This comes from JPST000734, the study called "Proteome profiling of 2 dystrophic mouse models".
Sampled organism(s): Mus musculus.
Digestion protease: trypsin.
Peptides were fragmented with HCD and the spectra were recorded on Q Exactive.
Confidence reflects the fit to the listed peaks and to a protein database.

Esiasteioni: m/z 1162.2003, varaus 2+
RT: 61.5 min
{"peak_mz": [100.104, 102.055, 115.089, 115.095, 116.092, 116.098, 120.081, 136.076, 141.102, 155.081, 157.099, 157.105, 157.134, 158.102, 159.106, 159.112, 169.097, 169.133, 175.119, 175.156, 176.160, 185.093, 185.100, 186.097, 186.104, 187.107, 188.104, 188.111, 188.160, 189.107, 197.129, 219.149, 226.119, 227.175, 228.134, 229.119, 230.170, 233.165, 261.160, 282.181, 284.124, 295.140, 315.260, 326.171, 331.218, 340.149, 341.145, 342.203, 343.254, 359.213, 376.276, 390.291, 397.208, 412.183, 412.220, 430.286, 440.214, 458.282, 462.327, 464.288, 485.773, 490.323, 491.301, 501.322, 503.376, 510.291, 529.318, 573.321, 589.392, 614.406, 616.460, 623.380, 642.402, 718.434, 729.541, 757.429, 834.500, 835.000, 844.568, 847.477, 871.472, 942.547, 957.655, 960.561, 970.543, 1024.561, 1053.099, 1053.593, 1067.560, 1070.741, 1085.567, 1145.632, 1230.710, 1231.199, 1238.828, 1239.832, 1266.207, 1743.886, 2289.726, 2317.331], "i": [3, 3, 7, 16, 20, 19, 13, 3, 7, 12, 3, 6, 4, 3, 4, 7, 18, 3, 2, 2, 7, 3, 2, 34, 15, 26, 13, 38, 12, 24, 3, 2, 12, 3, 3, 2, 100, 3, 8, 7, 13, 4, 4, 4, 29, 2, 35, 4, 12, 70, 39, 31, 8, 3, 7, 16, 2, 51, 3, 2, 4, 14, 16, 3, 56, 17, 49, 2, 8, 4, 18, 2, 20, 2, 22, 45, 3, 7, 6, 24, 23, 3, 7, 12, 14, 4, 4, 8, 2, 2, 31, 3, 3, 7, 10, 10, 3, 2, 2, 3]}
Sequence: unassigned
Observed mass: 2322.386 Da